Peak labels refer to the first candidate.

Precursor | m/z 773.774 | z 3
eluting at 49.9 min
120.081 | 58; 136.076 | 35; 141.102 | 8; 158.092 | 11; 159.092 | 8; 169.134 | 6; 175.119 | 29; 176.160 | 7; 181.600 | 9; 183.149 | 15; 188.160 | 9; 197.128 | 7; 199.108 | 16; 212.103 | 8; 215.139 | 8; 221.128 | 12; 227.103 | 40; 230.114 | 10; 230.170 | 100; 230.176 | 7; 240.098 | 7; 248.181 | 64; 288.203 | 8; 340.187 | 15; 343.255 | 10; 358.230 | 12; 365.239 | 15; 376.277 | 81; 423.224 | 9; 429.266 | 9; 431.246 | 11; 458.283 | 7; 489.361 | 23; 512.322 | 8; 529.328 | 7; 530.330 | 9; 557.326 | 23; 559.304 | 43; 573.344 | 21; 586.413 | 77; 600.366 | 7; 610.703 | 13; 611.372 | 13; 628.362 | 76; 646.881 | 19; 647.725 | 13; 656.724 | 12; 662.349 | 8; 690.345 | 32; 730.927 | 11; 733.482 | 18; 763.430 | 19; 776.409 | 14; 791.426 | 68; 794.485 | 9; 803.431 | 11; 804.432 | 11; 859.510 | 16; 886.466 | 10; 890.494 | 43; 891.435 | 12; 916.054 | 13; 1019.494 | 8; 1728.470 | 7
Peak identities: 376.277 is y1 +K(+229.16) | 489.361 is y2 +L | 586.413 is y3 +P | 733.482 is y4 +F | 358.230 is b1 +(+229.16)-Q | 429.266 is b2 +A | 557.326 is b4 +GA | 628.362 is b5 +A | 791.426 is b6 +Y | 890.494 is b7 +V | 529.328 is a4 | 600.366 is a5 | 763.430 is a6 | 340.187 is int. PEL | 120.081 is immonium F | 136.076 is immonium Y | 230.170 is whole tag
Peptide: (+229.16)-QAGAAYVPELTQQFPLK(+229.16)
Reliability: very high, 99%
Bond coverage: 10 of 16 | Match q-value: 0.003 | Neutral mass: 2318.300 Da | Order not fixed by the main ion series: G3-A4, P8-Q13

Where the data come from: The sample analysed here came from Rattus norvegicus. Conditions of this sample: material: whole brain. Protease: trypsin. The peptide ions were fragmented by HCD; the mass spectrometer was Orbitrap Fusion.